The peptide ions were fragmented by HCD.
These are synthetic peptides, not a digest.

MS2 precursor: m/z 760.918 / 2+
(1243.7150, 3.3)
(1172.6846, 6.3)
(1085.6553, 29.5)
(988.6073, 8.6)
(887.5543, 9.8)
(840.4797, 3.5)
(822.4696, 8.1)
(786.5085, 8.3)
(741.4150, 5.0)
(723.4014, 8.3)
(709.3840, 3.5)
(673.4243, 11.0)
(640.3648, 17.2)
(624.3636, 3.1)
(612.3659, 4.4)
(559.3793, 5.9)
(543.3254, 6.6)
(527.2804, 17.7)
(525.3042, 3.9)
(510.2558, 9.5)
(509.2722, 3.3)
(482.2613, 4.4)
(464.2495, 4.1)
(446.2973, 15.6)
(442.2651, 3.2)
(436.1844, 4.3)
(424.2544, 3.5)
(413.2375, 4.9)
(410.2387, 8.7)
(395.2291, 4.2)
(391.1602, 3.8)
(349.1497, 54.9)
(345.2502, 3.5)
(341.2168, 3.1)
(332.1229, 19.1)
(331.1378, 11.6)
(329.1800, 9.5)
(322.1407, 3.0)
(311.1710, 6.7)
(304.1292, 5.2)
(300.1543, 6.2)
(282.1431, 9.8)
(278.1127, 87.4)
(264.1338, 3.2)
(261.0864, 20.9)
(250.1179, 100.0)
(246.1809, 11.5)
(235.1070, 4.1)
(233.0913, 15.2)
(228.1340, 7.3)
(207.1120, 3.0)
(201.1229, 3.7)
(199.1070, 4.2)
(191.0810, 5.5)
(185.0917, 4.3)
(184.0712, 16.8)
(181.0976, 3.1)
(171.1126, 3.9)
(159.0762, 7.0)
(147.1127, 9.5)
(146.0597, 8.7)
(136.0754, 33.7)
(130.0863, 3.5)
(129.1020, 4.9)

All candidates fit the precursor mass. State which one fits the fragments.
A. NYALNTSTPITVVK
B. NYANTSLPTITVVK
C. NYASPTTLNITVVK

Option C: NYASPTTLNITVVK. The matched b and y ions number 9 for A, 9 for B and 16 for C.

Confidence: 0.99
Fragment assignments:
  147.11 y1
  246.18 y2
  345.25 y3
  446.30 y4
  559.38 y5
  673.42 y6
  786.51 y7
  887.55 y8
  988.61 y9
  1085.66 y10
  543.33 y10++
  1172.68 y11
  1243.72 y12
  278.11 b2
  349.15 b3
  436.18 b4
  129.10 y1-H2O
  130.09 y1-NH3
  261.09 b2-NH3
  331.14 b3-H2O
  332.12 b3-NH3
  250.12 a2
  159.08 int AS
  171.11 int PT-CO
  181.10 int PT-H2O
  185.09 int SP
  199.11 int PT
  201.12 int TV
  207.11 int YA-CO
  228.13 int LN
  235.11 int YA
  282.14 int PTT-H2O
  300.15 int PTT
  304.13 int YAS-H2O
  311.17 int TLN-H2O
  322.14 int YAS
  329.18 int TLN
  341.22 int LNI
  413.24 int PTTL
  442.27 int TLNI
  527.28 int PTTLN
  640.36 int PTTLNI
  136.08 immonium Y